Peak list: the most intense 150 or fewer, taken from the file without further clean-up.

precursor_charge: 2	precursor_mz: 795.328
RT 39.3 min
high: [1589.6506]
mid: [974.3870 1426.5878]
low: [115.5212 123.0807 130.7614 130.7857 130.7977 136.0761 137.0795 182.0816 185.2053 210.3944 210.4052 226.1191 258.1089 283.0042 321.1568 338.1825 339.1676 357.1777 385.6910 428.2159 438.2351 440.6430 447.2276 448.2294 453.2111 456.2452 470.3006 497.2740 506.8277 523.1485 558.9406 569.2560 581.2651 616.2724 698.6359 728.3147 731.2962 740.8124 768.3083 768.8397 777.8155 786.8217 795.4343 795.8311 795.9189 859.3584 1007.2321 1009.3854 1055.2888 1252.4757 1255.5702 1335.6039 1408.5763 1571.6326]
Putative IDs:
1) YSSSRYDDYDRY, 0.90
Mods: none | Chemical formula: C69H92N18O26 | Monoisotopic mass: 1588.6430 Da | Intensity explained: 82% | Neutral mass: 1588.641 Da | Residues whose order the peaks leave open: S2-R5, Y6-D7
What each peak is: 182.0816 is y(1), 338.1825 is y(2), 453.2111 is y(3), 616.2724 is y(4), 731.2962 is y(5), 1009.3854 is y(7), 1426.5878 is y(11), 581.2651 is b(5), 859.3584 is b(7), 974.3870 is b(8), 1252.4757 is b(10), 1408.5763 is b(11), 321.1568 is y(2)-NH3, 786.8217 is precursor-NH3^2, 1589.6506 is precursor, 136.0761 is immonium Y, 137.0795 is immonium Y M+1

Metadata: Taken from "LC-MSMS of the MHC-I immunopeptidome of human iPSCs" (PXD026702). Sample organism: Homo sapiens. The spectra come from peptides that were not subjected to protease digestion. Mass spectrometer used: Q Exactive HF.